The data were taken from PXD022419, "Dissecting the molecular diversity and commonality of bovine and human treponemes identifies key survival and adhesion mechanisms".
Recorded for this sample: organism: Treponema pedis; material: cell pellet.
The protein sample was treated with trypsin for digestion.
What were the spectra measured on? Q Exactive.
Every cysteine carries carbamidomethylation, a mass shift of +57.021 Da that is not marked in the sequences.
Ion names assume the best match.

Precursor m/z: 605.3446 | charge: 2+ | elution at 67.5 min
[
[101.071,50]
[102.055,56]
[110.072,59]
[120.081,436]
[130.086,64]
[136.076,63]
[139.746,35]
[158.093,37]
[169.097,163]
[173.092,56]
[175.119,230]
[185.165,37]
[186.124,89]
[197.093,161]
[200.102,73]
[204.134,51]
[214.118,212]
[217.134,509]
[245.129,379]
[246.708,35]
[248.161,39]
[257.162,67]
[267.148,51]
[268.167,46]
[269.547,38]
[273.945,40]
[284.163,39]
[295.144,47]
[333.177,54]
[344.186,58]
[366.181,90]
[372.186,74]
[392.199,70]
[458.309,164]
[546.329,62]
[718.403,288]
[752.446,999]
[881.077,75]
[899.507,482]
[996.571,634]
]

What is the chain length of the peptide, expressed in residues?
The peptide is 10 residues long.

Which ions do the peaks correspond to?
{"120.081": "imm(F)", "158.093": "y1-17", "175.119": "y1", "186.124": "a2", "197.093": "b2-17", "214.118": "b2", "217.134": "int(PF-28)", "245.129": "int(PF)", "257.162": "y2-17", "267.148": "int(FF-28)", "295.144": "int(FF)", "366.181": "int(FFA)", "392.199": "int(PFF)", "458.309": "y4", "752.446": "y6", "899.507": "y7", "996.571": "y8"}

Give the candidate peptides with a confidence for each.
1. VNPFFFAIVR - 0.99